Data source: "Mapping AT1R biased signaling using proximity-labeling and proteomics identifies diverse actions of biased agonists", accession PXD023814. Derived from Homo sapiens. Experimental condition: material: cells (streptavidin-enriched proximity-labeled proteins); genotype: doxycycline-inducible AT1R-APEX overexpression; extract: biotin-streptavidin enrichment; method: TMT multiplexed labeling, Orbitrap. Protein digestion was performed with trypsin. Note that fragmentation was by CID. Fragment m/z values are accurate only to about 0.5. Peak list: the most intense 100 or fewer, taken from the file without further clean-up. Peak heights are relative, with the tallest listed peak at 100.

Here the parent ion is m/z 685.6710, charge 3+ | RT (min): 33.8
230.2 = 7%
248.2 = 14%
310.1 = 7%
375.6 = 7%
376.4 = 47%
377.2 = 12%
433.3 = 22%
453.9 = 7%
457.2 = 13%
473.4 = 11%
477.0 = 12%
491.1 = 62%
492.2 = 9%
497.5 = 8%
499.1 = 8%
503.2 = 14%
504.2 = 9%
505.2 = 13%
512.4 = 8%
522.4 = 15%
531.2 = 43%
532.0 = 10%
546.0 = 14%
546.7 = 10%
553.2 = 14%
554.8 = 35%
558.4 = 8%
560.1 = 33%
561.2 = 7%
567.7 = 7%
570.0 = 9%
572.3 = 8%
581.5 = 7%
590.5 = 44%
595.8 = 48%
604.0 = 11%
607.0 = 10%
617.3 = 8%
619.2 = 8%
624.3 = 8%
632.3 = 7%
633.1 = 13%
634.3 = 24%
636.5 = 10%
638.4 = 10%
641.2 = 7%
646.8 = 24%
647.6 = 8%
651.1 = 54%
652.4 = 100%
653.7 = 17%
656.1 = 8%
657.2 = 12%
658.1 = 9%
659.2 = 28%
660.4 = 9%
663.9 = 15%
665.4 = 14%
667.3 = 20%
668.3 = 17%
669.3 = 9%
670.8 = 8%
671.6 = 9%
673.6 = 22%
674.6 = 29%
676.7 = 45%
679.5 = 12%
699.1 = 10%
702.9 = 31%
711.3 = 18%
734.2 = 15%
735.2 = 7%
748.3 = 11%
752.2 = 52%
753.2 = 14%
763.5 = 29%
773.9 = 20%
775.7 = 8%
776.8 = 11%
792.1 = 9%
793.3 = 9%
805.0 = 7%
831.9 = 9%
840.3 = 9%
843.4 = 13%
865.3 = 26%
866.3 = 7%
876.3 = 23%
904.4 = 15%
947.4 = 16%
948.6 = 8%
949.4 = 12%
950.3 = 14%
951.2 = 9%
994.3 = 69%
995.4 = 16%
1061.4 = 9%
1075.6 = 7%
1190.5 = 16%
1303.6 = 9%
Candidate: [TMT6plex]-C[Carbamidomethyl]SQEMEPVITC[Carbamidomethyl]DK[TMT6plex], 0.99
Mods: a TMT 6/10/11-plex tag on the N-terminus, carbamidomethylation on C1, carbamidomethylation on C11 and a TMT 6/10/11-plex tag on K13; Chemical formula: C79[13C]8H145N19[15N]2O29S3; Share of listed intensity explained: 42%; Cleavages seen: 8 of 12; Protein match: Epsilon-sarcoglycan (SGCE, O43556); Position in protein: 248-260; Taxon: Homo sapiens; Precursor neutral mass: 2053.991 Da; Residues the ladder does not order: C1-S2, Q3-E4, M5-E6, V8-I9
Peaks accounted for: 376.4 is y1; 377.2 is y1 isotope; 433.3 is y5++ or b5++; 477.0 is b2; 491.1 is y2; 492.2 is y2 isotope; 497.5 is b6++; 531.2 is y7++; 546.0 is b7++; 595.8 is y8++ or b8++; 633.1 is y3-H2O; 651.1 is y3; 652.4 is b9++; 702.9 is b10++; 734.2 is b4; 752.2 is y4; 753.2 is y4 isotope; 773.9 is b11-H2O++; 840.3 is b12++; 865.3 is y5 or b5; 994.3 is b6; 995.4 is b6 isotope; 1061.4 is y7; 1190.5 is y8 or b8